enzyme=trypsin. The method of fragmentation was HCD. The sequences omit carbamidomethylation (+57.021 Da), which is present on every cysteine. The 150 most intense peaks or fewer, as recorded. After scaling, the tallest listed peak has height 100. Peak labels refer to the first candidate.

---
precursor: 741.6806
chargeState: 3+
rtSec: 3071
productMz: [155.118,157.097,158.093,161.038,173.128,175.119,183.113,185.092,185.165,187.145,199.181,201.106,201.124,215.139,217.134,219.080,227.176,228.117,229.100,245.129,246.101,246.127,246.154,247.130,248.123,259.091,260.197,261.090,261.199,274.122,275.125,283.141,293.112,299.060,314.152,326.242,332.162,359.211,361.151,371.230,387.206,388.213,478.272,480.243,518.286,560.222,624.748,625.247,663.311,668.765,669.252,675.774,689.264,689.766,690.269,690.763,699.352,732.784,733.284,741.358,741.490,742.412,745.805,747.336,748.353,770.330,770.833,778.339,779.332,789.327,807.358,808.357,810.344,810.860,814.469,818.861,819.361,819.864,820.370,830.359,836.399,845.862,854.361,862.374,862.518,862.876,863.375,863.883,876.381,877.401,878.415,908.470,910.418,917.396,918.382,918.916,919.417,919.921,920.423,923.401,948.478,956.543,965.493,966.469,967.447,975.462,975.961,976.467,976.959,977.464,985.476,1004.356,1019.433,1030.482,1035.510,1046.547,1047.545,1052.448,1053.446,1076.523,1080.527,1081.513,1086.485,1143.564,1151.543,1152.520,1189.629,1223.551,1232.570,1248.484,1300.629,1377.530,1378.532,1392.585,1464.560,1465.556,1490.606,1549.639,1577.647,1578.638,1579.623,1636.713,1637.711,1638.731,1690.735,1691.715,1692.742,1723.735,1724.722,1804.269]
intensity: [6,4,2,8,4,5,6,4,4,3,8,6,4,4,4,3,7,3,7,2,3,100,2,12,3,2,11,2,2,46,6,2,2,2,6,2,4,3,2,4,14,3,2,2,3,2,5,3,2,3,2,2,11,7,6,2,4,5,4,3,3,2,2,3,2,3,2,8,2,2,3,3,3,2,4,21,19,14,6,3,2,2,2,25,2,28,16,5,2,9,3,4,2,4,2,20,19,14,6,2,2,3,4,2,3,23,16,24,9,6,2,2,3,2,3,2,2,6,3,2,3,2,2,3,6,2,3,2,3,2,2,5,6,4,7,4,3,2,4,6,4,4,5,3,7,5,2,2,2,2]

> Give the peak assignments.
* 260.197 = y2
* 518.286 = y4
* 807.358 = y6
* 1019.433 = y8
* 1232.570 = y10
* 1392.585 = y11
* 770.330 = y12^2
* 1636.713 = y13
* 818.861 = y13^2
* 1723.735 = y14
* 862.374 = y14^2
* 918.916 = y15^2
* 975.462 = y16^2
* 274.122 = b2
* 387.206 = b3
* 371.230 = y3-18
* 810.344 = y13-17^2
* 1030.482 = b9-18
* 246.127 = a2
* 359.211 = a3
* 157.097 = int SP-28
* 173.128 = int LS-28
* 183.113 = int LS-18
* 185.092 = int SP
* 199.181 = int II-28
* 201.124 = int LS
* 217.134 = int PF-28
* 227.176 = int II
* 245.129 = int PF
* 259.091 = int EE
* 314.152 = int SPF-18
* 332.162 = int SPF
* 247.130 = a2 isotope
* 261.199 = y2 isotope
* 275.125 = b2 isotope
* 388.213 = b3 isotope
* 770.833 = y12^2 isotope
* 808.357 = y6 isotope
* 819.361 = y13^2 isotope
* 819.864 = y13^2 2nd isotope
* 820.370 = y13^2 3rd isotope
* 862.876 = y14^2 isotope
* 863.375 = y14^2 2nd isotope
* 863.883 = y14^2 3rd isotope
* 919.417 = y15^2 isotope
* 919.921 = y15^2 2nd isotope
* 920.423 = y15^2 3rd isotope
* 975.961 = y16^2 isotope
* 976.467 = y16^2 2nd isotope
* 1637.711 = y13 isotope

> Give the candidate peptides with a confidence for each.
1. CIILSPFCGRPDCEEEIK | 99%

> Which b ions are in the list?
b2 and b3.

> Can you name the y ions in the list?
y2, y4, y6, y8, y10, y11, y12, y13, y14, y15 and y16.